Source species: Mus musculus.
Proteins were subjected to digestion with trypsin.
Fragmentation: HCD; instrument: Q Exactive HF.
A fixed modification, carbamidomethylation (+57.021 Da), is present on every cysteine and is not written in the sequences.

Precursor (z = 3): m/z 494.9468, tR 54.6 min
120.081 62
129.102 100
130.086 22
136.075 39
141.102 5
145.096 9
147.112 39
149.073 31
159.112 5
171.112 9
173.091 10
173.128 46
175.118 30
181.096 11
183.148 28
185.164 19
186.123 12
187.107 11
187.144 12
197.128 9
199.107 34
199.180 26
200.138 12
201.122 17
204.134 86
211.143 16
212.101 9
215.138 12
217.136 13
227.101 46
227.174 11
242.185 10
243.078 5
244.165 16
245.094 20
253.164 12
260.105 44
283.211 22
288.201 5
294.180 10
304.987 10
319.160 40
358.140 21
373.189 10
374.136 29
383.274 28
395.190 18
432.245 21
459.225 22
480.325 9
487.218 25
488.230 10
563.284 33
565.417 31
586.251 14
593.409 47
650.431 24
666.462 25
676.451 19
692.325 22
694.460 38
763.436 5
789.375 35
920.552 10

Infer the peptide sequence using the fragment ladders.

Precursor neutral mass is 1481.819 Da (m/z 494.9468, charge state 3+).

With water plus a proton (19.018) as the starting point, the y ladder from the C-terminus reads:
y1 147.112: +128.094 = K
y2 204.134: +57.022 = G
y3 319.160: +115.026 = D
y4 432.245: +113.085 = L/I
y5 563.284: +131.039 = M
y6 692.325: +129.041 = E
y7 789.375: +97.050 = P
Spacing between the final y ion and MH+: 693.45 = an unassigned stretch

b-ion series, N-terminus onward, starting at 1.007 (a proton):
b2 227.174: +226.167 = a gap consistent with L/I + L/I
b3 383.274: +156.100 = R
b4 480.325: +97.051 = P
b5 593.409: +113.084 = L/I
b6 694.460: +101.051 = T
b8 920.552: +226.092 = a gap that could be E + P

These singly charged ions give only part of the sequence: [226.167]RPLTPEMLDGK. Leu and Ile weigh the same, so both are written L.

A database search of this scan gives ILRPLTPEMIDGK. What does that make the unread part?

226.167 = IL (calculated 226.168)
The peptide's calculated mass is 1481.828 Da.

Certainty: 99%
Explained peaks: y1-H2O+ (129.102), y1-NH3+ (130.086), y1+ (147.112), y2-H2O+ (186.123), y2-NH3+ (187.107), a2+ (199.180), y2+ (204.134), b2+ (227.174), b5-H2O++ (288.201), y3+ (319.160), internal PEM (358.140), b3+ (383.274), y7++ (395.190), y4+ (432.245), b4+ (480.325), y5+ (563.284), a5+ (565.417), internal PEMID (586.251), b5+ (593.409), a6+ (666.462), b6-H2O+ (676.451), y6+ (692.325), b6+ (694.460), y7+ (789.375), b8+ (920.552)